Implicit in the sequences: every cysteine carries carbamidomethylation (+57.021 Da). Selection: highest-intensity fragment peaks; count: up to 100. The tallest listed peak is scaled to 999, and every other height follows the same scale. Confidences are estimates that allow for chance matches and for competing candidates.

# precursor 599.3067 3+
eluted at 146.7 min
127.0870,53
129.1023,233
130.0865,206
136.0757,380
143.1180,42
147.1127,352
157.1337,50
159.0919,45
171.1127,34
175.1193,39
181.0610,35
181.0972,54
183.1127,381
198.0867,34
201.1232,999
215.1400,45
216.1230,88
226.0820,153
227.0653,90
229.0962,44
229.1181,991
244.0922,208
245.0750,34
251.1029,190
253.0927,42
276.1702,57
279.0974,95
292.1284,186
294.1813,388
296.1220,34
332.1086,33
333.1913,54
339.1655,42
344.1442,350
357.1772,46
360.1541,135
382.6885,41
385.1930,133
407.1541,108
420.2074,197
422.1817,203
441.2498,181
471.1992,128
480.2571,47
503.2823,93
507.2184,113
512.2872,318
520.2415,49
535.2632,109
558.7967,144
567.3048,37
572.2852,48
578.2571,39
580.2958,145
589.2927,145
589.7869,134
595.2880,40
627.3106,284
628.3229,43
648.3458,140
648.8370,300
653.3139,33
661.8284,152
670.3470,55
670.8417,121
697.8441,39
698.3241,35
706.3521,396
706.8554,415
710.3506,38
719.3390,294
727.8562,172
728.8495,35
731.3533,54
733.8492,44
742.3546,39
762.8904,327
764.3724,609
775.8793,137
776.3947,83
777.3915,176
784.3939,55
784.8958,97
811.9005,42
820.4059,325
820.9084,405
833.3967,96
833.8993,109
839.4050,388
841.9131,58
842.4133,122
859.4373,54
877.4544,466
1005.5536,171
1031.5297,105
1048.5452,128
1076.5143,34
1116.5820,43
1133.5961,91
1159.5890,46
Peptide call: (+43.01)-IDIDYQKLHDAFFK
ID confidence: almost certain, 99%
Not ruled out: nothing close
Modified residues: carbamylation on the N-terminus | Chemical formula: C84H122N20O24 | Theoretical neutral mass: 1794.8941 Da | Matched intensity: 45% | Bond coverage: 13 of 13 | From protein: Splicing factor 3B subunit 2 (SF3B2, Q13435) | Position in protein: 564-577 | Observed mass: 1794.898 Da
Assignments:
| m/z | ion |
|---|---|
| 129.1023 | a1 |
| 130.0865 | y1-NH3 |
| 136.0757 | immonium Y |
| 147.1127 | y1 |
| 276.1702 | y2-H2O |
| 294.1813 | y2 |
| 344.1442 | int(DID) |
| 382.6885 | y6^2 |
| 407.1541 | int(DYQ) |
| 441.2498 | y3 |
| 471.1992 | int(HDAF) |
| 503.2823 | y8^2 |
| 512.2872 | y4 |
| 520.2415 | int(IDYQ) |
| 558.7967 | y9-NH3^2 |
| 567.3048 | y9^2 |
| 627.3106 | y5 |
| 648.8370 | y10^2 |
| 697.8441 | y11-NH3^2 |
| 706.3521 | y11^2 |
| 706.8554 | y11^2 M+1 |
| 762.8904 | y12^2 |
| 764.3724 | y6 |
| 811.9005 | y13-NH3^2 |
| 820.4059 | y13^2 |
| 820.9084 | y13^2 M+1 |
| 859.4373 | y7-H2O |
| 877.4544 | y7 |
| 1005.5536 | y8 |
| 1116.5820 | y9-NH3 |
| 1133.5961 | y9 |
Probably mixed in: QDIPFDFWK (2+, m/z 598.29): b2 244.0922, y2 333.1913, b3 357.1772, y3 480.2571, y4 595.2880, y5 742.3546, y6 839.4050

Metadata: Biological source: Homo sapiens. Sample details: strain: LoVo. enzyme=trypsin. Fragmentation method: HCD.